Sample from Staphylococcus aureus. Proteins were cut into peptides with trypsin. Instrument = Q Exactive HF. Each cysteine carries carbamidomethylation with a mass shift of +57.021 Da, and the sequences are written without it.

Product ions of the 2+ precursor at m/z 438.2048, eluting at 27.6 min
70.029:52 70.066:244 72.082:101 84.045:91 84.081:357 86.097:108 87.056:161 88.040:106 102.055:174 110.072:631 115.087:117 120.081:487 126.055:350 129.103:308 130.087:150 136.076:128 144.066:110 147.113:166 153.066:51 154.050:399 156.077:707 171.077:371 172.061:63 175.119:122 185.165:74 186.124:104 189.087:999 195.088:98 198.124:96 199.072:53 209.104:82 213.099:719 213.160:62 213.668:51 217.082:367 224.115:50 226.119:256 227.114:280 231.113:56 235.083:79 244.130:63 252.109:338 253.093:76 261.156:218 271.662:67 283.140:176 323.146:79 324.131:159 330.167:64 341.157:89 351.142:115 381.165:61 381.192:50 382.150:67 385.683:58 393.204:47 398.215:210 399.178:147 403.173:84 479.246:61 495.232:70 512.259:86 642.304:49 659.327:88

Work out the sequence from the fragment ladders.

At charge 2+, a precursor m/z of 438.2048 gives a neutral mass of 874.395 Da.

For the y series, read from the C-terminus and start from water plus a proton (19.018):
y1 147.113: +128.095 = K
y2 261.156: +114.043 = N
y3 398.215: +137.059 = H
y4 512.259: +114.044 = N
y5 659.327: +147.068 = F
Taking the last y ion from MH+ leaves 216.08 = maybe D + T, or E + S; order not shown

That gives [216.08 Da]FNHNK; these steps do not settle the rest.

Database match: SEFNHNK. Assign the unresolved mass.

Gap 216.08 -> SE (216.075)
Total: 874.393 Da calculated, 874.395 Da from the precursor.

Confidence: 99%
Interpreted peaks: 189.087 a2+, 110.072 imm. H, 120.081 imm. F, 217.082 b2+, 84.081 imm. K-NH3, 129.103 y1-H2O+, 261.156 y2+, 398.215 y3+, 102.055 imm. E, 147.113 y1+, 87.056 imm. N, 130.087 y1-NH3+, 399.178 int(FNH), 84.045 imm. E-H2O, 659.327 y5+, 512.259 y4+, 495.232 y4-NH3+, 330.167 y5++, 244.130 y2-NH3+, 385.683 y6-H2O++, 199.072 b2-H2O+, 381.192 y3-NH3+, 642.304 y5-NH3+